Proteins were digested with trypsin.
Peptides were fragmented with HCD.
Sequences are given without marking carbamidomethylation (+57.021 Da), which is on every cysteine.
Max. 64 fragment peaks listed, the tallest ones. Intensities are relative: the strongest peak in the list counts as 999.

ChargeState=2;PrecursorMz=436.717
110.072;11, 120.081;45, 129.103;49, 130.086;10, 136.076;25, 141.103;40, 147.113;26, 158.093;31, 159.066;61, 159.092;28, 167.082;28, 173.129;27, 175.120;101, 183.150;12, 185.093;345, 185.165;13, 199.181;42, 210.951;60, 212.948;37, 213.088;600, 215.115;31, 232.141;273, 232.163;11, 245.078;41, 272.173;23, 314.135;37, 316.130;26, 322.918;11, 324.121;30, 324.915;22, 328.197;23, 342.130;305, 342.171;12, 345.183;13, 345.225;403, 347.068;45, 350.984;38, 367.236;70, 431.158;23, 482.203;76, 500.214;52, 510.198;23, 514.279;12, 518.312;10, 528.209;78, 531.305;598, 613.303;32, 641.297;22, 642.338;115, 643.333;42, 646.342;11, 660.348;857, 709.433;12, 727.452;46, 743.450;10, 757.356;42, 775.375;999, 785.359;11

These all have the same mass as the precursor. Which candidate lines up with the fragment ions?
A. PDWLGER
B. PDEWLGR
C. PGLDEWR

Choice B, PDEWLGR.

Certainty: 99%
Identified fragments: y6 775.375; y5 660.348; b2 213.088; y4 531.305; y3 345.225; a2 185.093; b3 342.130; y2 232.141; y5-H2O 642.338; y1 175.120; b4 528.209; a4 500.214; DE internal 245.078; a3 314.135; a5 613.303; y1-NH3 158.093; y2-NH3 215.115; b3-H2O 324.121; Imm-W 159.092; EW internal 316.130; b4-H2O 510.198; y3-NH3 328.197; DEW internal 431.158; b5 641.297; y4-NH3 514.279